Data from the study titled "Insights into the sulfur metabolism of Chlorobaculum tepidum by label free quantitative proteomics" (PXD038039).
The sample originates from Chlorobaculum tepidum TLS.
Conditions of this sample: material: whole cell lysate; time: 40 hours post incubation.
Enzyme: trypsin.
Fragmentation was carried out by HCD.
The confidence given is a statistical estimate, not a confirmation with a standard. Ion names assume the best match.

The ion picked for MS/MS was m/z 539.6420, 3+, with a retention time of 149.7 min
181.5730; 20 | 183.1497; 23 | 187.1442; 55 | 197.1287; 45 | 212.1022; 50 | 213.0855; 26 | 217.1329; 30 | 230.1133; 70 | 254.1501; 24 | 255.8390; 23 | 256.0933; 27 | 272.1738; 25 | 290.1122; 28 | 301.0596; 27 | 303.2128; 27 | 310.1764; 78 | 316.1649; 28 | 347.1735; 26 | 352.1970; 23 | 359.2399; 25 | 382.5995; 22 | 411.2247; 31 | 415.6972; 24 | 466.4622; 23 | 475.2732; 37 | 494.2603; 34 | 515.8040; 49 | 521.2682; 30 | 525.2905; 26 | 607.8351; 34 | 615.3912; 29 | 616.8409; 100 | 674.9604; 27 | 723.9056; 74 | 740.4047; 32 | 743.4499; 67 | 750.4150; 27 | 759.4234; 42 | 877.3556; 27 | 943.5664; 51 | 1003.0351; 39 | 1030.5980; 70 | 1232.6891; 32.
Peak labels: y2+ = 303.2128; y5+ = 615.3912; y6+ = 743.4499; y8+ = 943.5664; y9+ = 1030.5980; y9++ = 515.8040; y10++ = 616.8409; y12++ = 723.9056; y13++ = 759.4234; y10-H2O++ = 607.8351; y13-H2O++ = 750.4150; b3-H2O+ = 254.1501
Possible sequences:
1) VATLW[Oxidation]SSLQQALRK, 0.90
Formula: C72H121N21O21; Theoretical neutral mass: 1615.9046 Da; Precursor error: -0.3 ppm; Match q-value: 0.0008; Protein: DUF541 domain-containing protein (CT1867, Q8KBC2); Organism: Chlorobaculum tepidum; Neutral mass: 1615.904 Da; Stretches of unproven order: T3-L4, S7-L8, Q10-L12, R13-K14